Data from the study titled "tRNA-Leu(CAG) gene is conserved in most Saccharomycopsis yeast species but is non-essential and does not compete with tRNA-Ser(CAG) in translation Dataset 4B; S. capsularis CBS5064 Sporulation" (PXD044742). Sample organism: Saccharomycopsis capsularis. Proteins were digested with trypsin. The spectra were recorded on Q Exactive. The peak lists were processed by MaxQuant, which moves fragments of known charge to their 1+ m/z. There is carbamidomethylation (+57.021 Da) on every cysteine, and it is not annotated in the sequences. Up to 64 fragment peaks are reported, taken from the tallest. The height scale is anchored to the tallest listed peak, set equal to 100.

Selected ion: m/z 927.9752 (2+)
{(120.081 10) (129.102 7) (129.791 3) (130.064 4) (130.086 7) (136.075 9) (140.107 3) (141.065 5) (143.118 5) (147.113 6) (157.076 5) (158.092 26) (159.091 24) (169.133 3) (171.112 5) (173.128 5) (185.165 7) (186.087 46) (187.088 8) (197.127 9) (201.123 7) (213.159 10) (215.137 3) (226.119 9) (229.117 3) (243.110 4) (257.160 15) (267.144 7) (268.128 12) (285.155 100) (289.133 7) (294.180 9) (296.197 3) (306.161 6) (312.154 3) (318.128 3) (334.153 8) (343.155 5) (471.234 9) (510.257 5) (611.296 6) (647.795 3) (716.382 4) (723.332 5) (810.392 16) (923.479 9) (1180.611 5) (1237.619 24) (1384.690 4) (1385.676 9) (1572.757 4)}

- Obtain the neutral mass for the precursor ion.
  It comes to 1853.936 Da, via (m/z − 1.00728) × 2.

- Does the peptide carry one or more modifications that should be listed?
  No.

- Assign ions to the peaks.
  147.11 → y1 +K
294.18 → y2 +F
510.26 → y4 +SE
611.30 → y5 +T
810.39 → y7 +AQ
923.48 → y8 +L
1180.61 → y11 +GSL
1237.62 → y12 +G
1384.69 → y13 +F
186.09 → b2 +NA
285.16 → b3 +V
471.23 → b4 +W
129.10 → y1-18
130.09 → y1-17
267.14 → b3-18
268.13 → b3-17
158.09 → a2
257.16 → a3
143.12 → internal-AV-28
171.11 → internal-AV
173.13 → internal-SL-28
201.12 → internal-SL
306.16 → internal-WF-28
318.13 → internal-TSE
334.15 → internal-WF
120.08 → imm(F)
159.09 → imm(W)
187.09 → b2 M+1

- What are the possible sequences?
  NAVWFGGSLLAQTSEFK [99%]

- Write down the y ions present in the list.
  y1, y2, y4, y5, y7, y8, y11, y12 and y13.

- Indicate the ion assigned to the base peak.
  Peak m/z 285.155 -> b3: the first 3 residues (NAV), charge 1+.

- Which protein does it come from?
  Actin-related protein 3 (DASC09_028270, A0AAV5QL51, Saccharomycopsis crataegensis), residues 388 to 404.

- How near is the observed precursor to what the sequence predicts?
  Computed m/z 927.9729, giving +2.5 ppm error.